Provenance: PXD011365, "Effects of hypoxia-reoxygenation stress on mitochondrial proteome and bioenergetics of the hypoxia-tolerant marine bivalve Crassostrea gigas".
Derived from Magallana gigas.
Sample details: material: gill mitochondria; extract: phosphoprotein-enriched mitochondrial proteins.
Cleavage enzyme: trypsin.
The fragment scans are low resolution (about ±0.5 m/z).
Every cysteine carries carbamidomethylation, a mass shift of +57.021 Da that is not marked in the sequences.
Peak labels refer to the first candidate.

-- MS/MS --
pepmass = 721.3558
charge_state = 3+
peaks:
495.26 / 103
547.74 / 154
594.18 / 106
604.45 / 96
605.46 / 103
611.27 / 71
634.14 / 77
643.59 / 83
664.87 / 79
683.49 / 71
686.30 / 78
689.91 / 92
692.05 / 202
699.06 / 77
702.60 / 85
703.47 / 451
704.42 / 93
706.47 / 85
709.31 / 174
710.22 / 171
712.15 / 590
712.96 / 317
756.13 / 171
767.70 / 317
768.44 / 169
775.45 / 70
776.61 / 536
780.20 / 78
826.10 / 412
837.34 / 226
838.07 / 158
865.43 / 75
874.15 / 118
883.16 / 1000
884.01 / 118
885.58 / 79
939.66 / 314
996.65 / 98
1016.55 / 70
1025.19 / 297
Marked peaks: 547.74 is y_10^2, 604.45 is y_11^2 +L, 712.15 is y_13^2 +TD, 776.61 is y_14^2 +Q, 826.10 is y_15^2 +V, 883.16 is y_16^2 +N, 939.66 is y_17^2 +L, 996.65 is y_18^2 +N, 664.87 is y_18^3, 1025.19 is y_19^2 +G, 611.27 is b_6, 865.43 is b_16^2, 495.26 is b_5-17
Top candidate: LGNLNVQTDLSDDEKSQASK - 99%
Elemental formula: C88H148N26O37 | Explained intensity: 50%